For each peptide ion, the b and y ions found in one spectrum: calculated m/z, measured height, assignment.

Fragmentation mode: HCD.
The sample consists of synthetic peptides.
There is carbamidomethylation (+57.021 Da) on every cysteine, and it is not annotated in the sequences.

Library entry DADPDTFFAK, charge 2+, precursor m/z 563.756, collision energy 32
147.113/0.093 "y1"
187.071/0.782 "b2"
218.150/0.105 "y2"
302.098/0.263 "b3"
365.218/0.176 "y3"
399.151/0.005 "b4"
413.211/0.636 "y7++"
470.724/0.064 "y8++"
512.287/0.099 "y4"
613.334/0.267 "y5"
728.361/0.273 "y6"
762.294/0.006 "b7"
825.414/1.000 "y7"
909.362/0.004 "b8"
940.441/0.214 "y8"

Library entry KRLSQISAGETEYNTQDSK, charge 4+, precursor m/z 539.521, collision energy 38
147.113/0.433 "y1"
234.145/1.000 "y2"
285.203/0.050 "b2"
307.193/0.042 "b5++"
349.172/0.503 "y3"
363.735/0.077 "b6++"
407.251/0.103 "b7++"
442.769/0.194 "b8++"
471.280/0.313 "b9++"
477.230/0.281 "y4"
485.319/0.064 "b4"
535.801/0.381 "b10++"
578.278/0.729 "y5"
586.325/0.207 "b11++"
613.378/0.343 "b5"
650.846/0.254 "b12++"
692.321/0.826 "y6"
726.462/0.283 "b6"
813.494/0.153 "b7"
855.384/0.440 "y7"
884.531/0.215 "b8"
941.553/0.183 "b9"
1070.595/0.175 "b10"

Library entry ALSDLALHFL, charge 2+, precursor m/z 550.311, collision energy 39
132.102/0.028 "y1"
185.128/0.630 "b2"
272.160/0.069 "b3"
279.170/0.168 "y2"
387.187/0.456 "b4"
416.229/1.000 "y3"
500.271/0.185 "b5"
529.313/0.164 "y4"
571.309/0.014 "b6"
600.350/0.228 "y5"
713.434/0.140 "y6"
828.461/0.081 "y7"
915.493/0.308 "y8"

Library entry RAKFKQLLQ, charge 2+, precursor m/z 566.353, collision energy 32
147.076/0.952 "y1"
260.160/0.268 "y2"
316.206/0.037 "b5++"
356.240/0.044 "b3"
373.245/0.044 "y3"
380.235/0.090 "b6++"
436.777/0.492 "b7++"
493.319/1.000 "b8++"
503.309/0.047 "b4"
631.404/0.161 "b5"
759.462/0.162 "b6"
872.547/0.212 "b7"
985.631/0.098 "b8"

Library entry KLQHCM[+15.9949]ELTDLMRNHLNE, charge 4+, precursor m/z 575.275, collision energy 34
148.060/1.000 "y1"
242.186/0.070 "b2"
254.156/0.044 "b4++"
262.103/0.326 "y2"
334.171/0.037 "b5++"
370.245/0.047 "b3"
375.187/0.030 "y3"
407.689/0.048 "b6++"
472.210/0.105 "b7++"
506.237/0.034 "b12+++"
507.304/0.107 "b4"
513.761/0.090 "y8++"
528.752/0.071 "b8++"
571.275/0.169 "y9++"
579.276/0.045 "b9++"
596.285/0.072 "b14+++"
621.798/0.037 "y10++"
626.289/0.020 "y5"
636.789/0.082 "b10++"
641.971/0.073 "b15+++"
643.619/0.016 "y15+++"
678.340/0.036 "y11++"
723.999/0.028 "y17+++"
742.862/0.033 "y12++"
893.923/0.100 "b14++"
962.453/0.075 "b15++"

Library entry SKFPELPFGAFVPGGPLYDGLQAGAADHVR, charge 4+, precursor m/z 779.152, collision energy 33
175.119/0.079 "y1"
206.127/0.010 "y3++"
216.134/0.077 "b2"
263.640/0.007 "y4++"
274.187/0.028 "y2"
299.159/0.022 "y5++"
334.677/0.020 "y6++"
363.188/0.049 "y7++"
398.707/0.041 "y8++"
400.221/0.013 "b7++"
411.246/0.202 "y3"
460.255/0.025 "b4"
462.736/0.010 "y9++"
502.266/0.036 "b9++"
526.273/0.082 "y4"
528.271/0.023 "y15+++"
537.785/0.083 "b10++"
547.789/0.022 "y11++"
589.298/0.031 "b5"
597.310/0.154 "y5"
598.636/0.167 "y18+++"
605.302/0.025 "y12++"
611.319/0.053 "b11++"
660.853/0.030 "b12++"
668.347/0.066 "y6"
686.834/0.044 "y13++"
702.382/0.125 "b6"
725.369/0.296 "y7"
743.376/0.012 "y14++"
791.902/0.095 "y15++"
796.406/0.257 "y8"
820.413/0.085 "y16++"
842.436/0.041 "y25+++"
848.924/0.073 "y17++"
897.450/1.000 "y18++"
924.465/0.123 "y9"
946.503/0.019 "b8"
946.984/0.040 "y19++"
947.473/0.054 "b28+++"
1003.525/0.032 "b9"
1020.518/0.011 "y20++"
1037.549/0.026 "y10"
1074.562/0.188 "b10"
1094.570/0.163 "y11"
1095.567/0.091 "b21++"
1209.597/0.123 "y12"
1221.630/0.163 "b11"
1223.626/0.041 "b24++"
1320.699/0.090 "b12"
1372.660/0.061 "y13"
1485.745/0.013 "y14"